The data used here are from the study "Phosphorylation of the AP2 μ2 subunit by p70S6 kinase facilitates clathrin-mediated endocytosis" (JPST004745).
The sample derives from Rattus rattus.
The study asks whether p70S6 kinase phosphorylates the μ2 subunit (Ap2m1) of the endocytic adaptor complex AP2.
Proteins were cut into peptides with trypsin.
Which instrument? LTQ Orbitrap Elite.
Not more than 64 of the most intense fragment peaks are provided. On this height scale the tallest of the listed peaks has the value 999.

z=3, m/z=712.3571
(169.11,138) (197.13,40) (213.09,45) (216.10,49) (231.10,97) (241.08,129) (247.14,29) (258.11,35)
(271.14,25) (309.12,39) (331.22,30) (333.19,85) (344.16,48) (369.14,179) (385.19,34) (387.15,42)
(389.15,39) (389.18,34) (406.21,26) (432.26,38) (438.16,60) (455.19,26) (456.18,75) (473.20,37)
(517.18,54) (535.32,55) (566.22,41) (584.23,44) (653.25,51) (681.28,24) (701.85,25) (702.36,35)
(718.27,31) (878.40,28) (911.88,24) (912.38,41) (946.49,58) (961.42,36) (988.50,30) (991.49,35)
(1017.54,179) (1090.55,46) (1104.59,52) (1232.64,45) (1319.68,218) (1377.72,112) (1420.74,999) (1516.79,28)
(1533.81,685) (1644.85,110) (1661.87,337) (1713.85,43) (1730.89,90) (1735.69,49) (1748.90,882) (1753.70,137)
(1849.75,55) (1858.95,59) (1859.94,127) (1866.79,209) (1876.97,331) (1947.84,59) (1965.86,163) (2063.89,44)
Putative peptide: EEQSQITSQVTGQIGW(diox)RR (fairly high)
Modifications: dioxidation on W16; Chemical formula: C88H143N29O33; Theoretical neutral mass: 2134.0403 Da; Bond coverage: 9 of 17; Protein match: AP-2 complex subunit mu (Ap2m1, P84092); Residues the ladder does not order: V10-W16
Identified fragments: 216.10: int. QS, 231.10: a2, 241.08: b2-H2O, 258.11: int. EQ, 331.22: y2, 344.16: int. QSQ, 369.14: b3-H2O, 387.15: b3, 389.18: int. IGW(diox), 456.18: b4-H2O, 473.20: int. EQSQ, 584.23: b5-H2O, 988.50: y8-NH3, 1104.59: y9, 1232.64: y10, 1319.68: y11, 1420.74: y12, 1516.79: y13-NH3, 1533.81: y13, 1644.85: y14-NH3, 1661.87: y14, 1730.89: y15-H2O, 1748.90: y15, 1858.95: y16-H2O, 1859.94: y16-NH3, 1876.97: y16